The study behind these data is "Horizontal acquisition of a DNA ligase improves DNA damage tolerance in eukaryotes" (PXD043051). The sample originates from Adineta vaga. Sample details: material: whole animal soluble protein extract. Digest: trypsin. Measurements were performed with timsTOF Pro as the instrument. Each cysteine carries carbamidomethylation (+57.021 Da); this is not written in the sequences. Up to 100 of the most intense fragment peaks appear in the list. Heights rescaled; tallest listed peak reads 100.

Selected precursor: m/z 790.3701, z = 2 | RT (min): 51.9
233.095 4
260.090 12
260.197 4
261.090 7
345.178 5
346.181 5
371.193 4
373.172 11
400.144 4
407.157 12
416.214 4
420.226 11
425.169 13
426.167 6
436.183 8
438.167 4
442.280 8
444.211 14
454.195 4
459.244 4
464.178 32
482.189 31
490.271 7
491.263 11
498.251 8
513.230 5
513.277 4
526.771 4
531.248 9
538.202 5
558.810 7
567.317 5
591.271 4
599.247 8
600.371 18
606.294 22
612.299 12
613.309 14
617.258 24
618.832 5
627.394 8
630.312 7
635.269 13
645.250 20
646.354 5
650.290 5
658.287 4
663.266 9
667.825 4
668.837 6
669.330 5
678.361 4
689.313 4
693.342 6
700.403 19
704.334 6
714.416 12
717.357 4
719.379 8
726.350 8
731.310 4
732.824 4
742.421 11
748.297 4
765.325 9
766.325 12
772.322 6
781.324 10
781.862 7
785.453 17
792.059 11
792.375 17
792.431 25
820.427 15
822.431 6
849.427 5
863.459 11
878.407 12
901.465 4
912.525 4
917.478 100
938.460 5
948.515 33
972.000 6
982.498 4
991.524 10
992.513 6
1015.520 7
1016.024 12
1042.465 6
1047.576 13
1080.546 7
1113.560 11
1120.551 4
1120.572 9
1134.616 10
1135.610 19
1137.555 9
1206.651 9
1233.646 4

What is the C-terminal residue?
K (lysine).

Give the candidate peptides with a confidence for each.
  EPDTGYPTLDACLK - 99%

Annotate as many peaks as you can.
260.197: y2; 420.226: y3; 425.169: b4-H2O; 459.244: y8^2; 482.189: b5-H2O; 491.263: y4; 606.294: y5; 635.269: a6; 645.250: b6-H2O; 658.287: int(PTLDAC); 663.266: b6; 719.379: y6; 781.862: precursor-NH3^2; 820.427: y7; 917.478: y8; 1080.546: y9; 1120.551: y10-NH3; 1137.555: y10

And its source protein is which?
Uncharacterized protein (XAT740_LOCUS5733, A0A813WJZ8, Adineta ricciae), residues 168 to 181; the same sequence is also encoded elsewhere (other genes: 1).

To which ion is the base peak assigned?
The ion observed at m/z 917.478 is y8. It represents the last 8 residues (PTLDACLK), charge 1+.

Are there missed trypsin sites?
No site was missed.